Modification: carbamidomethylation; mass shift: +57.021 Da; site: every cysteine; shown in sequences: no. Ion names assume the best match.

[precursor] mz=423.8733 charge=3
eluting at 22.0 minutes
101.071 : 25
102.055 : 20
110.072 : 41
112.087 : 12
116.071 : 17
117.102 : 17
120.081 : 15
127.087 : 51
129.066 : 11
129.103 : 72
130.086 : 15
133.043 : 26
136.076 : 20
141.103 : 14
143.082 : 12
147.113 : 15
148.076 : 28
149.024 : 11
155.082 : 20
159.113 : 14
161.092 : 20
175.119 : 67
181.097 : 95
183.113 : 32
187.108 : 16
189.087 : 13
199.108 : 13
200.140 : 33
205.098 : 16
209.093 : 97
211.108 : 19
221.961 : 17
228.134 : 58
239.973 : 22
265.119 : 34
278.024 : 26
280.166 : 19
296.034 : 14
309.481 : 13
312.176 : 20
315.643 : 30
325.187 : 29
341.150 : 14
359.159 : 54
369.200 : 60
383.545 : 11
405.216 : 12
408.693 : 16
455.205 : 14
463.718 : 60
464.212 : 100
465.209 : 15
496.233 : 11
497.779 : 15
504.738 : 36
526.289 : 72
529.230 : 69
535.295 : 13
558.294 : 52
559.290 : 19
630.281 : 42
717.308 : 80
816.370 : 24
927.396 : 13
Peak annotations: {"y8-NH3++": 464.212, "b2-H2O": 209.093, "y6": 717.308, "y4": 529.230, "y1": 175.119, "y3": 369.200, "y8-H2O++": 463.718, "int VQ": 228.134, "y6++": 359.159, "y5": 630.281, "imm. H": 110.072, "y4++": 265.119, "int VQ-CO": 200.140, "y5++": 315.643, "int PVQ": 325.187, "imm. C(cam)": 133.043, "imm. Q": 101.071, "y7": 816.370, "int ST-CO": 161.092, "y2": 312.176, "a1": 102.055, "int VS": 187.108, "y7++": 408.693, "int VS-CO": 159.113, "a2": 199.108, "int ST": 189.087, "imm. R-NH3": 112.087}
Peptide: EPVQVSTCGHR
Assignment confidence: 99%
Mods: only the fixed ones | Monoisotopic mass: 1268.5932 Da | Precursor error: +3.9 ppm | Matched intensity: 55% | Backbone bonds with an ion: 7 of 10 | From protein: TNF receptor-associated factor 4 (TRAF4, Q9BUZ4) | Protein's organism: Homo sapiens | Observed mass: 1268.598 Da | Residues whose order the peaks leave open: E1-Q4

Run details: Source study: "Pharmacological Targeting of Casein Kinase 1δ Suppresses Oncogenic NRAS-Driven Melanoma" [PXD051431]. The sample comes from Homo sapiens. The sample: strain: SK-MEL-103; material: cells; treatment: bait: empty vector (FLAG-S); extract: tandem affinity purification (anti-FLAG then S-protein). Proteins were proteolysed with trypsin. Instrument used: Q Exactive. Fragmentation used: HCD.